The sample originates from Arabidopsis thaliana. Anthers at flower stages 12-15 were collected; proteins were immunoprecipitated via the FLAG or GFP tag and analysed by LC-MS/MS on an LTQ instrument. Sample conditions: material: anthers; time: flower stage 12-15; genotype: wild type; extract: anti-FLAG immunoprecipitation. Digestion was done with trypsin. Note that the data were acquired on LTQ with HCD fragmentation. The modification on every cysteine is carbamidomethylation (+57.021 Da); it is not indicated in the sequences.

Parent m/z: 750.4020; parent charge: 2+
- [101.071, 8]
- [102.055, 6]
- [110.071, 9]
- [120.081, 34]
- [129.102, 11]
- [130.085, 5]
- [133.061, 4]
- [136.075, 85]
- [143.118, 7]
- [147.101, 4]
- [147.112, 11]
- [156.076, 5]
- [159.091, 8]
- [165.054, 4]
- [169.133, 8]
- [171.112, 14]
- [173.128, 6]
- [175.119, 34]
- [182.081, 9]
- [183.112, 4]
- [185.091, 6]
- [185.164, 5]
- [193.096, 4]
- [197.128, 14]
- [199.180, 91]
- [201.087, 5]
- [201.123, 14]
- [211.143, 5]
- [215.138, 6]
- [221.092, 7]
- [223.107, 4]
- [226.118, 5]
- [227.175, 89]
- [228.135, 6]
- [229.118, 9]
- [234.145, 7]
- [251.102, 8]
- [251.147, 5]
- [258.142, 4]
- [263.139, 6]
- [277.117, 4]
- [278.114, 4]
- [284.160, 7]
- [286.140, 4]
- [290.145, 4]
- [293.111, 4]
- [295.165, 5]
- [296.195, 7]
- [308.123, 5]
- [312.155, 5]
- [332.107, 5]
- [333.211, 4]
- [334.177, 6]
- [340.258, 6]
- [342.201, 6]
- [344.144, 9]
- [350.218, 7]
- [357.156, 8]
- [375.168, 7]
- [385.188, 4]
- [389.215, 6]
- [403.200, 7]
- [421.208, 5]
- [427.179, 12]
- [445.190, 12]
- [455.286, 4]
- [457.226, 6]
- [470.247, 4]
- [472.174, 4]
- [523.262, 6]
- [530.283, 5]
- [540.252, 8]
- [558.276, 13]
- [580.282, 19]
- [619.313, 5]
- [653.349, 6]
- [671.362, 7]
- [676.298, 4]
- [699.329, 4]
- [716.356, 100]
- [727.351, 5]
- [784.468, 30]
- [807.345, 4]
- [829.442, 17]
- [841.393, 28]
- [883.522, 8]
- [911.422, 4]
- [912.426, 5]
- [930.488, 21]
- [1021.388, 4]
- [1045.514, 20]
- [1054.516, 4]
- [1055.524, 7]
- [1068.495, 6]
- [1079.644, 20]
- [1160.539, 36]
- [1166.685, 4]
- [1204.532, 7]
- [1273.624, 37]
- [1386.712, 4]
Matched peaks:
ion	m/z
y1	175.119
y2	290.145
y3	389.215
y6	716.356
y7	829.442
y8	930.488
y9	1045.514
y9^2	523.262
y10	1160.539
y11	1273.624
y12	1386.712
b2	227.175
b3	340.258
b4	455.286
b6	671.362
y6-17	699.329
b6-18	653.349
a2	199.180
internal TL-18	197.128
internal LD-28	201.123
internal LP	211.143
internal TL	215.138
internal LD	229.118
internal DDT	332.107
internal LLD	342.201
internal LDD	344.144
internal LDDT	445.190
internal LLDD	457.226
immonium E	102.055
Possible peptides: {"ILLDDTLPTEVDR": 0.99}
Modifications: none; Elemental formula: C65H110N16O24; Monoisotopic mass: 1498.7879 Da; Error: +1.0 ppm; Intensity explained: 49%; Measured neutral mass: 1498.789 Da; Cleavage: one end was not made by the enzyme